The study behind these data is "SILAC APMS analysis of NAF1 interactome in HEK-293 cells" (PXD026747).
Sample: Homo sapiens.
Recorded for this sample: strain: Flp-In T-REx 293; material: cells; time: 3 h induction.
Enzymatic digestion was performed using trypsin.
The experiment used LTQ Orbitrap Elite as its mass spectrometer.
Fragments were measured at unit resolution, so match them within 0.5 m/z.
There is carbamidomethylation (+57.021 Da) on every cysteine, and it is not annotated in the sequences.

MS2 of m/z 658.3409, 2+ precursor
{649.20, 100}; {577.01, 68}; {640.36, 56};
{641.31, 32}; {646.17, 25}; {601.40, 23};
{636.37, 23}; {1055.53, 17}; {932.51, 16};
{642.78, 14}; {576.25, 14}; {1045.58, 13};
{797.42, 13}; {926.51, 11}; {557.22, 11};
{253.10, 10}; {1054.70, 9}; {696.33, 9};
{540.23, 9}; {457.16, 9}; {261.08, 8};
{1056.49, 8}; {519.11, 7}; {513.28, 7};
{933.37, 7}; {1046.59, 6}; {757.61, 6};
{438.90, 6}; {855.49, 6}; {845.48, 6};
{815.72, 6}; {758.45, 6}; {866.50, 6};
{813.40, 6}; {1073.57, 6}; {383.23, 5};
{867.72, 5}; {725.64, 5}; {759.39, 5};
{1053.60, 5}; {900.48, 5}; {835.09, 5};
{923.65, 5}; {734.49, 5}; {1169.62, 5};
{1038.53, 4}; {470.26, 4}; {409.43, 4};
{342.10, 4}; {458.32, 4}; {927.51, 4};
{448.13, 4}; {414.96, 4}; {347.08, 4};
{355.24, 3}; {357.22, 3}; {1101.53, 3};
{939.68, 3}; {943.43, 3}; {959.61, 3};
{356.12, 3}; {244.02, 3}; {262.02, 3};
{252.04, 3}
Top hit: YPEETLSLMTK[+4.0251]
Certainty: 0.99
Modifications: a SILAC label on K11
Elemental formula: C58H90[2H]4N12O20S
Precursor error: -0.5 ppm
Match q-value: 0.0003
Protein: DNA-dependent protein kinase catalytic subunit (PRKDC, P78527)
Taxon: Homo sapiens
Observed mass: 1314.667 Da
Residues whose order the peaks leave open: L6-L8, T10-K11
Peak assignments: y2 (252.04); b2 (261.08); y3 (383.23); b4 (519.11); y10^2+ (577.01); precursor-H2O^2+ (649.20); y6 (696.33); y7 (797.42); y8 (926.51); y8 iso1 (927.51); b8 (933.37); y9-NH3 (1038.53); y9 (1055.53); y9 iso1 (1056.49)